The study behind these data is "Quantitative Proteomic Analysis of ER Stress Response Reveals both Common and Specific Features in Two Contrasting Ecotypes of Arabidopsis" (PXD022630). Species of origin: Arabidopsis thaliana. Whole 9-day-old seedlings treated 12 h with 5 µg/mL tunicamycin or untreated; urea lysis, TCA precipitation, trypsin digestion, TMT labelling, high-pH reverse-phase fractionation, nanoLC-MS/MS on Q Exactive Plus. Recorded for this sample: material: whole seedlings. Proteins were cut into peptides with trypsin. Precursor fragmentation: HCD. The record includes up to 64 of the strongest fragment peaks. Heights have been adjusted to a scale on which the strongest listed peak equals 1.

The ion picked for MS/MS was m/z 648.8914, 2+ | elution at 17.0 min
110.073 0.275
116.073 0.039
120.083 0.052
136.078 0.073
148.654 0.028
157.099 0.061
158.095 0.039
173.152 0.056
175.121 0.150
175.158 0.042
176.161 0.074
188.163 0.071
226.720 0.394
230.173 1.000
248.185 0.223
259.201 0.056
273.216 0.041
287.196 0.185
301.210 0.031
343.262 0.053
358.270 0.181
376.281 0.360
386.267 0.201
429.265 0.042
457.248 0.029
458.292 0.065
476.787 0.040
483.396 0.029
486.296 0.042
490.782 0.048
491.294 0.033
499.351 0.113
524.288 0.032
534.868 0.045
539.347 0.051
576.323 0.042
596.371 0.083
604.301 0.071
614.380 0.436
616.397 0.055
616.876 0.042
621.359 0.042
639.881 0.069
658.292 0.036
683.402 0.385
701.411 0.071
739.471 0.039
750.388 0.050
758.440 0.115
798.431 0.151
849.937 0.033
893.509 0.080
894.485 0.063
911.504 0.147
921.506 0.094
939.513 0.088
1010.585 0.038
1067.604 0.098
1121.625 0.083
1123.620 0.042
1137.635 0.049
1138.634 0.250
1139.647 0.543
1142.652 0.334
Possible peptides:
#1 [TMT6plex]-GVLDSGYK[TMT6plex] (secure)
Mods: a TMT 6/10/11-plex tag on the N-terminus and a TMT 6/10/11-plex tag on K8 | Elemental formula: C53[13C]8H99N11[15N]2O17 | Calculated monoisotopic mass: 1295.7491 Da | Precursor error: +14.8 ppm | Matched intensity: 48% | Bonds covered: 7 of 7 | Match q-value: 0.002 | Neutral mass: 1295.768 Da | Order taken from the database: none
Identified fragments:
136.078 imm. Y
230.173 intact tag
259.201 a1
287.196 b1
358.270 a2
376.281 y1
386.267 b2
499.351 b3
539.347 y2
596.371 y3
614.380 b4
639.881 prec-H2O 2+
683.402 y4
701.411 b5
758.440 b6
798.431 y5
893.509 y6-H2O
894.485 y6-NH3
921.506 b7
1010.585 y7